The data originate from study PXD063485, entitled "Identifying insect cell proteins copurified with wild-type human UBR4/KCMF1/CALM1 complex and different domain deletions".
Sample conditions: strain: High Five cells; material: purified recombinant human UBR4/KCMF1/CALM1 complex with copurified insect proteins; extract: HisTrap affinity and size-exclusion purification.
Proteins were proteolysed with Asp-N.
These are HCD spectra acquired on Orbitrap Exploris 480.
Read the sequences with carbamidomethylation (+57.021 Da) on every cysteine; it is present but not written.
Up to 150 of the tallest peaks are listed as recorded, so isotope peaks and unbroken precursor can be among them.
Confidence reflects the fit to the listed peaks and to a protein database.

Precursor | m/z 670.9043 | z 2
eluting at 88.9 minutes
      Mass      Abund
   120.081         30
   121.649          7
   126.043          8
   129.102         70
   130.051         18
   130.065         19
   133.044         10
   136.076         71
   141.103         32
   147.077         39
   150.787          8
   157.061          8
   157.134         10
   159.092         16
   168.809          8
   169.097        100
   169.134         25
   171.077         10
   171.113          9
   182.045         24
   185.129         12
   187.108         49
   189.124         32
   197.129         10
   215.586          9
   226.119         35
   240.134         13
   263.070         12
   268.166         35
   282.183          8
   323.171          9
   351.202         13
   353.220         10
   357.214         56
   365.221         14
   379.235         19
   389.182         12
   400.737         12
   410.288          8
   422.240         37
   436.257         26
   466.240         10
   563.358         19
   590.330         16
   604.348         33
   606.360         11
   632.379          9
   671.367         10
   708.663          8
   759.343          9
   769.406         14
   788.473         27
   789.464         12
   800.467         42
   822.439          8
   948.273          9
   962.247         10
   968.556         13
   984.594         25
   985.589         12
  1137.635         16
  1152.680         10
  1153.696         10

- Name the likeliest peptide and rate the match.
  1) LAPAPLPQPVPAVA, probability 99%

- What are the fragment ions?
  * 189.124 = y2
* 357.214 = y4
* 185.129 = b2
* 282.183 = b3
* 353.220 = b4
* 563.358 = b6
* 788.473 = b8
* 984.594 = b10
* 1152.680 = b12
* 171.113 = y2-H2O
* 157.134 = a2
* 985.589 = b10 M+1

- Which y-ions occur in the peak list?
  y2 and y4.

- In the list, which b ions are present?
  b2, b3, b4, b6, b8, b10 and b12.

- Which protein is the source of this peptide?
  40S ribosomal protein S3 (LOC113506500, A0A7E5WWC3), residues 230 to 243 (not unique: other genes encoding it, 1).